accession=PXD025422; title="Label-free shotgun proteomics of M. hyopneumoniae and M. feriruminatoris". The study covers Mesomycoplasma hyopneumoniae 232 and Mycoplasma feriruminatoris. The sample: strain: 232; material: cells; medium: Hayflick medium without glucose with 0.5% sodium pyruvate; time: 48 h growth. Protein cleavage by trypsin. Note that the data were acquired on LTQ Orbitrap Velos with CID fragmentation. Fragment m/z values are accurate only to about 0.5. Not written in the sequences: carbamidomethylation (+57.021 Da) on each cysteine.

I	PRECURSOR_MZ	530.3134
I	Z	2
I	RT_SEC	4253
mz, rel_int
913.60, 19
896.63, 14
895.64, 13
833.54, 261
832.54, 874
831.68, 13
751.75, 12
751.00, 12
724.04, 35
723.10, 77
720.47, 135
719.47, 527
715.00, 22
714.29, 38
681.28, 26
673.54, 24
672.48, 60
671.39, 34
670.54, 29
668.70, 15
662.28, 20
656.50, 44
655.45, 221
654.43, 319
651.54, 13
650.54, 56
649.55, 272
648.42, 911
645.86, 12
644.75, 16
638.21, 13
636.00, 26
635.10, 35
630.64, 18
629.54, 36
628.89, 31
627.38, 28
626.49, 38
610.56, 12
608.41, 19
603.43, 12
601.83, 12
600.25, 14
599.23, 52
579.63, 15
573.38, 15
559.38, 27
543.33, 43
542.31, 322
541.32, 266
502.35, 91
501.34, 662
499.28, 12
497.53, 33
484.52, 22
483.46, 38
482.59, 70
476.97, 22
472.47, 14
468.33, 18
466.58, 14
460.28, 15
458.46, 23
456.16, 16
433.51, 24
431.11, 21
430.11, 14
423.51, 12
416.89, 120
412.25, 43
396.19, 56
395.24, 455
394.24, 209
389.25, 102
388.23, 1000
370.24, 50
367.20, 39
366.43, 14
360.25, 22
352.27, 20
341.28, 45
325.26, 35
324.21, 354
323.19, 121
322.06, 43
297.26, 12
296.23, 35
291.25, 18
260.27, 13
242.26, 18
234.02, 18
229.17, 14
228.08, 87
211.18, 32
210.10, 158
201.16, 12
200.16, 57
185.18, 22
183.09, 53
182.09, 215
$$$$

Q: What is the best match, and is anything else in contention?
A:
- QVLAFIPGSK [99%]

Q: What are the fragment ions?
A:
a2+	200.16
b2-H2O+	210.10
b2+	228.08
b3-H2O+	323.19
b3-NH3+	324.21
b3+	341.28
y7++	360.25
y4-H2O+	370.24
y4+	388.23
y4+ M+1	389.25
b4-H2O+	394.24
b4-NH3+	395.24
b4-NH3+ M+1	396.19
b4+	412.25
y8++	416.89
y5+	501.34
y5+ M+1	502.35
b5-H2O+	541.32
b5-NH3+	542.31
b5-NH3+ M+1	543.33
b5+	559.38
y6+	648.42
y6+ M+1	649.55
b6-H2O+	654.43
b6+	672.48
b6+ M+1	673.54
y7+	719.47
y7+ M+1	720.47
y8+	832.54
y8+ M+1	833.54